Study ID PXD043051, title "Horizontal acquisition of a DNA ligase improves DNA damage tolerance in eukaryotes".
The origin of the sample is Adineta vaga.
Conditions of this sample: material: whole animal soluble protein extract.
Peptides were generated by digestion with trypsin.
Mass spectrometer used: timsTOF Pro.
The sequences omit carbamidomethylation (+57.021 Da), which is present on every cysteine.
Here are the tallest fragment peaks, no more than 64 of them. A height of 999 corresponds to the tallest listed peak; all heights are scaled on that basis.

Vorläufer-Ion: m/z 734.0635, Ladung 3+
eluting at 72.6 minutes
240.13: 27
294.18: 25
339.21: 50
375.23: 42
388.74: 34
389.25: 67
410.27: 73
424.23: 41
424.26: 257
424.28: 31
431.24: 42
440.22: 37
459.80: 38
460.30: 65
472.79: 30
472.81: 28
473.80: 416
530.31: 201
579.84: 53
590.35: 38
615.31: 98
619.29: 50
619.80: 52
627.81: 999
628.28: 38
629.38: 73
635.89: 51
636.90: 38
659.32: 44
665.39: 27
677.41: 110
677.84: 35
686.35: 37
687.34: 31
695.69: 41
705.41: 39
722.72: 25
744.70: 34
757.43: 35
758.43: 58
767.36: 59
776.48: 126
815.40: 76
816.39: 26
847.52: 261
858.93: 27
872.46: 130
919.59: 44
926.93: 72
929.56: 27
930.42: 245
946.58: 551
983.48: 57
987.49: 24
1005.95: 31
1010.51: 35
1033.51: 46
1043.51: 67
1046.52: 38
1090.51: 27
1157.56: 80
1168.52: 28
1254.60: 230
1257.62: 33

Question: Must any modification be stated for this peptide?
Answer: Nope.

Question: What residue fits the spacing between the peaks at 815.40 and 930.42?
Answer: The interval measures 115.02 and matches aspartate (D), residue mass 115.03.

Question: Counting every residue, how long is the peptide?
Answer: Peptide length = 20 residues.

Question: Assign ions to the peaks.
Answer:
y2+ +FK 294.18
y5+ +SSF 615.31
y6+ +A 686.35
y7+ +E 815.40
y8+ +D 930.42
y9+ +L 1043.51
y10+ +N 1157.56
y11+ +P 1254.60
y11++ 627.81
b6+ 677.41
b6++ 339.21
b7+ +V 776.48
b7++ 388.74
b8+ +A 847.52
b8++ 424.26
b9+ +V 946.58
b9++ 473.80
b12++ +PNL 635.89
y11-NH3++ 619.29
b9-NH3+ 929.56
int. PNLD 440.22

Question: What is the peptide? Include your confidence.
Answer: {"KLNHLAVAVPNLDEASSFFK": "confident"}

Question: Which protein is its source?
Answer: Methylmalonyl-CoA epimerase, mitochondrial (JYZ213_LOCUS8060, A0A813W7Z9, Adineta steineri), residues 47 to 66 (not unique: other genes encoding it, 3).

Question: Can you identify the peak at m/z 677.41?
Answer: The peak at m/z 677.41 is b6+: the first 6 residues (KLNHLA), charge 1+.

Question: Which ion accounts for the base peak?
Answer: You are looking at y11++ at m/z 627.81, which corresponds to the last 11 residues (PNLDEASSFFK), charge 2+.